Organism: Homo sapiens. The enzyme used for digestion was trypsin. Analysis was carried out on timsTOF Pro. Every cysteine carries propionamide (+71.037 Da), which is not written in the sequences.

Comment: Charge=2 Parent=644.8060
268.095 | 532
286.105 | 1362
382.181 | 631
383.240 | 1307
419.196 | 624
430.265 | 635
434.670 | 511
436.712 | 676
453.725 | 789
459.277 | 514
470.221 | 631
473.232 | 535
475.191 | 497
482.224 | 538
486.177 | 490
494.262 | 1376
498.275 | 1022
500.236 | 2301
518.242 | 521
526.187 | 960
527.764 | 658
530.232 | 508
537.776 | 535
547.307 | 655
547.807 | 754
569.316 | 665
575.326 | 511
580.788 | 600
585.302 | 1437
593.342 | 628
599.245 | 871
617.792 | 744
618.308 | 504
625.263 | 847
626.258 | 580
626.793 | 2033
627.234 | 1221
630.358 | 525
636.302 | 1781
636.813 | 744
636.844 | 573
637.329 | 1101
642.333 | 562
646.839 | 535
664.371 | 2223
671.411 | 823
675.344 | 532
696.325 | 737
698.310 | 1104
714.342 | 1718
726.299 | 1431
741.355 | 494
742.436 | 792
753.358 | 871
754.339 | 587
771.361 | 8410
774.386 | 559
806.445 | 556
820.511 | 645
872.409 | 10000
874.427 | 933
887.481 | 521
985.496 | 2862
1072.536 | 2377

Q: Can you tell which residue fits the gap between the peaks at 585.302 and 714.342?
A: The interval measures 129.040 and matches glutamate (E), residue mass 129.043.

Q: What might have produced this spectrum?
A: {"ESSLTGESDHVK": "99%"}

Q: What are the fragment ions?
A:
- y(8), 872.41
- y(7), 771.36
- y(9), 985.50
- y(10), 1072.54
- b(5)-H2O, 500.24
- prec-NH3++, 636.30
- y(6), 714.34
- y(5), 585.30
- b(3)-H2O, 286.11
- y(3), 383.24
- y(4), 498.28
- y(7)-H2O, 753.36
- y(6)-H2O, 696.33
- y(8)++, 436.71
- y(10)-H2O++, 527.76
- y(7)-NH3, 754.34
- b(5), 518.24

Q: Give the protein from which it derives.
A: Plasma membrane calcium-transporting ATPase 4 (ATP2B4, P23634), residues 236 to 247 (shared; other genes: 1).

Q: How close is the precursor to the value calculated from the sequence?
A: The calculated m/z equals 644.8044; accordingly, the error equals +2.5 ppm.